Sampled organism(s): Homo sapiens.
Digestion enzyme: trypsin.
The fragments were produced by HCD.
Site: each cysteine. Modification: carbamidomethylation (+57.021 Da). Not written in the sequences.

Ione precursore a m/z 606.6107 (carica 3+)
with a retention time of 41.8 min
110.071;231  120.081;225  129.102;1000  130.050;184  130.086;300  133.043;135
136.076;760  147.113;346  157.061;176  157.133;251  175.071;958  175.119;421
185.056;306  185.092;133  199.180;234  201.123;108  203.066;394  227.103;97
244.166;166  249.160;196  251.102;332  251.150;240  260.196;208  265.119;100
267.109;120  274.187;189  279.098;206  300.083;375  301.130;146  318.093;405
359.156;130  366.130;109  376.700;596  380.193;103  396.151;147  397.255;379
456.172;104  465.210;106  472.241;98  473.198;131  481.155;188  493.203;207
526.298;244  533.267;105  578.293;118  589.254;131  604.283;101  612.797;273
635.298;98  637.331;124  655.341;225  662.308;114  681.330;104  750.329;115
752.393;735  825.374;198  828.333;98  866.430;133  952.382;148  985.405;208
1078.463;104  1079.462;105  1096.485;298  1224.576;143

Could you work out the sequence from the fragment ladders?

The precursor at m/z 606.6107, charge 3+, has a neutral mass of 1816.810 Da.

y series, read from the C-terminus, beginning at water plus a proton (19.018):
y1 147.113: +128.095 = K
y2 260.196: +113.083 = L/I
y3 397.255: +137.059 = H
y4 526.298: +129.043 = E
y5 655.341: +129.043 = E
y6 752.393: +97.052 = P
y7 866.430: +114.037 = N
y9 1096.485: +230.055 = a gap consistent with D + D
y10 1224.576: +128.091 = K
From: last y ion; to: whole peptide (MH+); difference: 593.24 = an unread stretch

Reading from the N-terminal end, the b series starts at a proton (1.007):
b2 203.066: +202.059 = perhaps A + M, or D + S (order unknown)
b3 318.093: +115.027 = D
b4 481.155: +163.062 = Y
b 952.382: +471.227 = an unread stretch

Between the cleavages of b 481.155 and y 1224.576, by the precursor mass: 113.09 = L/I

Putting the steps together: <gap 202.059>DYLK<gap 230.055>NPEEHLK. This is not a full sequence. L is written for L/I.

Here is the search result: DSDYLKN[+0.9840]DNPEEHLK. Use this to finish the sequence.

202.059 Da is DS, whose residues add up to 202.059.
230.055 Da is N[+0.9840]D, whose residues add up to 230.054.
Its calculated mass is 1816.812 Da, and the precursor gives 1816.810.

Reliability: probable
Labelled peaks: Imm-H = 110.071, y1-18 = 129.102, y1-17 = 130.086, Imm-Y = 136.076, y1 = 147.113, a2 = 175.071, b2-18 = 185.056, b2 = 203.066, int. PE = 227.103, int. DY-28 = 251.102, int. HL = 251.150, y2 = 260.196, int. EH = 267.109, int. DY = 279.098, b3-18 = 300.083, b3 = 318.093, int. KN[+0.9840]D = 359.156, int. SDY = 366.130, y6^2 = 376.700, int. EHL = 380.193, int. EEH = 396.151, y3 = 397.255, int. DNPE = 456.172, int. LKN[+0.9840]D = 472.241, int. KN[+0.9840]DN = 473.198, b4 = 481.155, int. PEEH = 493.203, y4 = 526.298, y10-17^2 = 604.283, y10^2 = 612.797, y5-18 = 637.331, y5 = 655.341, y6 = 752.393, y7 = 866.430, b8 = 952.382, y9-17 = 1079.462, y9 = 1096.485, y10 = 1224.576